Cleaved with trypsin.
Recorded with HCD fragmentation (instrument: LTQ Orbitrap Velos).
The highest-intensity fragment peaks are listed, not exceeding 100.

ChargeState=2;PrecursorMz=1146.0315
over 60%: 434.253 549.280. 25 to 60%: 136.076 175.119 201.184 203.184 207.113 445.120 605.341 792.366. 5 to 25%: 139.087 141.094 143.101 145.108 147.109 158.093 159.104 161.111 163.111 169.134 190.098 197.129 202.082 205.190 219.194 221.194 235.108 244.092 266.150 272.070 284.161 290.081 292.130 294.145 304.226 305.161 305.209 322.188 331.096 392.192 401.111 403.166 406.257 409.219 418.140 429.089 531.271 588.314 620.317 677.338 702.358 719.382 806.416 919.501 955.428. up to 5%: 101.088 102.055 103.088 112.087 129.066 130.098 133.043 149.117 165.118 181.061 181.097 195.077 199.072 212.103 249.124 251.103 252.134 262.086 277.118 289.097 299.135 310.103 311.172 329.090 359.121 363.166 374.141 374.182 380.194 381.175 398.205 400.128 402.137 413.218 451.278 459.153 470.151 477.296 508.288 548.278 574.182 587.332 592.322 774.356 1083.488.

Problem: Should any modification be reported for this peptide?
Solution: Yes. Mods: an iTRAQ 8-plex tag on the N-terminus and carbamidomethylation on C8.

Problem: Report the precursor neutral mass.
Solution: By the relation M = (m/z − 1.00728) × 2, M is 2290.048 Da.

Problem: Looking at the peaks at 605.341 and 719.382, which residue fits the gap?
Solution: The gap equals 114.041 and corresponds to asparagine (N), which has a residue mass of 114.043.

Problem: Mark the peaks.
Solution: 175.119 is y1 +R | 322.188 is y2 +F | 409.219 is y3 +S | 508.288 is y4 +V | 605.341 is y5 +P | 719.382 is y6 +N | 806.416 is y7 +S | 919.501 is y8 +I | 434.253 is b1 +[+304.2054]-E | 549.280 is b2 +D | 620.317 is b3 +A | 677.338 is b4 +G | 792.366 is b5 +D | 955.428 is b6 +Y | 1083.488 is b7 +Q | 158.093 is y1-NH3 | 305.161 is y2-NH3 | 392.192 is y3-NH3 | 587.332 is y5-H2O | 588.314 is y5-NH3 | 702.358 is y6-NH3 | 531.271 is b2-H2O | 774.356 is b5-H2O | 406.257 is a1 | 592.322 is a3 | 129.066 is int(AG) | 169.134 is int(PV-CO) | 197.129 is int(PV) | 202.082 is int(SN) | 207.113 is int(SF-CO) | 212.103 is int(NP) | 235.108 is int(SF) | 244.092 is int(DAG) | 262.086 is int(C[+57.0215]E-CO) | 266.150 is int(PVS-H2O) | 272.070 is int(C[+57.0215]E-H2O) | 284.161 is int(PVS) | 289.097 is int(QC[+57.0215]) | 290.081 is int(C[+57.0215]E) | 292.130 is int(YQ) | 299.135 is int(SNP) | 311.172 is int(NPV) | 359.121 is int(DAGD) | 398.205 is int(SNPV) | 400.128 is int(QC[+57.0215]E-H2O) | 403.166 is int(C[+57.0215]EI) | 418.140 is int(QC[+57.0215]E) | 102.055 is imm(E) | 112.087 is imm(R-NH3) | 133.043 is imm(C(cam)) | 136.076 is imm(Y) | 305.209 is cleaved tag

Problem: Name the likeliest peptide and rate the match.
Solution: [+304.2054]-EDAGDYQC[+57.0215]EISNPVSFR
Chance of being right: 99%
Alternatives: nothing close